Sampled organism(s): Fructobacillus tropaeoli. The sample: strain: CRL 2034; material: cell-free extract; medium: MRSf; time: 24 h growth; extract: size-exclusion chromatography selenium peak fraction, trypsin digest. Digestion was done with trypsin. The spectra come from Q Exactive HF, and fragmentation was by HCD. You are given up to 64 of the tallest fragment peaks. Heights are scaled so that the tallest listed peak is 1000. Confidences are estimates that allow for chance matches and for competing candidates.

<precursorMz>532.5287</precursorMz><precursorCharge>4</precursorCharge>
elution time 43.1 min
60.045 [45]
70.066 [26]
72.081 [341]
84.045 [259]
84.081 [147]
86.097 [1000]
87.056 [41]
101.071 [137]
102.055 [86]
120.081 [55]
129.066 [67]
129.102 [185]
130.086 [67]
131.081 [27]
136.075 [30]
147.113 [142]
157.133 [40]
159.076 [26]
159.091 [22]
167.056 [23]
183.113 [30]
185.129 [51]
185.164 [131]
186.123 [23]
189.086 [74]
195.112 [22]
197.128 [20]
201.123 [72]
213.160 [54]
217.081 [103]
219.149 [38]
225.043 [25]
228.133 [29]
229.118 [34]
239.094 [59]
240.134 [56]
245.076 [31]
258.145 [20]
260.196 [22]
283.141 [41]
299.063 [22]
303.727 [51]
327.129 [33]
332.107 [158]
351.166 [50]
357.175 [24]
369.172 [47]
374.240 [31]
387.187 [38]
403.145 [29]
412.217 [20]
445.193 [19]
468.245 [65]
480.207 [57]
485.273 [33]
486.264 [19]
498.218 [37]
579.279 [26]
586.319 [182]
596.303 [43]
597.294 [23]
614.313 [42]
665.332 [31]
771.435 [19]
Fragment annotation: 147.113 [y1 +K], 260.196 [y2 +I], 374.240 [y3 +N], 586.319 [y5 +PD], 771.435 [y7 +GK], 665.332 [y12^2], 258.145 [b2 +EK], 387.187 [b3 +E], 614.313 [b5 +VQ], 129.102 [y1-H2O], 130.086 [y1-NH3], 240.134 [b2-H2O], 369.172 [b3-H2O], 468.245 [b4-H2O], 596.303 [b5-H2O], 102.055 [a1], 131.081 [int AS-CO], 157.133 [int LA-CO], 159.076 [int AS], 185.129 [int LA], 186.123 [int GK], 189.086 [int SE-CO], 201.123 [int EV-CO], 217.081 [int SE], 228.133 [int VQ], 229.118 [int EV], 245.076 [int ED], 327.129 [int PDN], 332.107 [int SED], 357.175 [int EVQ], 403.145 [int ASED], 445.193 [int SEDL], 485.273 [int KEVQ], 60.045 [imm. S], 70.066 [imm. P], 72.081 [imm. V], 84.045 [imm. E-H2O], 84.081 [imm. K-NH3], 86.097 [imm. L/I], 87.056 [imm. N], 101.071 [imm. Q]
Candidate sequences: {"EKEVQLASEDLNGKPDNIK": "99%"}
Monoisotopic mass: 2126.0855 Da | Explained intensity: 81% | Bonds covered: 9 of 18 | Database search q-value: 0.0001 | Protein: Elongation factor Ts (tsf, A0A3F3GZQ5) | Residues: 206-224 | Measured neutral mass: 2126.086 Da